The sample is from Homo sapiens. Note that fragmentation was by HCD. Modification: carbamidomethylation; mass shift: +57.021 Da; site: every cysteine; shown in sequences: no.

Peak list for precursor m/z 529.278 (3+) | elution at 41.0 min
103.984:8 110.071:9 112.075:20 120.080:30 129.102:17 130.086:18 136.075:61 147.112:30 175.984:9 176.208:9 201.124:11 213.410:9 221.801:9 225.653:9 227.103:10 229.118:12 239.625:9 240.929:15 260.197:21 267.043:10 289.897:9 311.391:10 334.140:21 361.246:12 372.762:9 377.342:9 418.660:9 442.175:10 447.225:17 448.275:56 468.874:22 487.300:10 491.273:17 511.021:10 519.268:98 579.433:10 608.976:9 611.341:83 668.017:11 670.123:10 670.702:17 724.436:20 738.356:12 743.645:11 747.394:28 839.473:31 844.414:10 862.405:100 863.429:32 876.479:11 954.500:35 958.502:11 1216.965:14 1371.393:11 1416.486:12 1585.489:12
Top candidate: FRSQIDDLYSTIK - 99%
Calculated mass: 1584.8148 Da
Bonds covered: 7 of 12
From protein: Long-chain-fatty-acid--CoA ligase 1 (ACSL1, P33121)
Taxon: Homo sapiens
Neutral mass: 1584.812 Da
Peak assignments:
  120.080 F immonium
  129.102 y1-H2O
  130.086 y1-NH3
  136.075 Y immonium
  147.112 y1
  201.124 int(ID-CO)
  229.118 int(ID)
  260.197 y2
  361.246 y3
  448.275 y4
  491.273 a4
  519.268 b4
  611.341 y5
  862.405 b7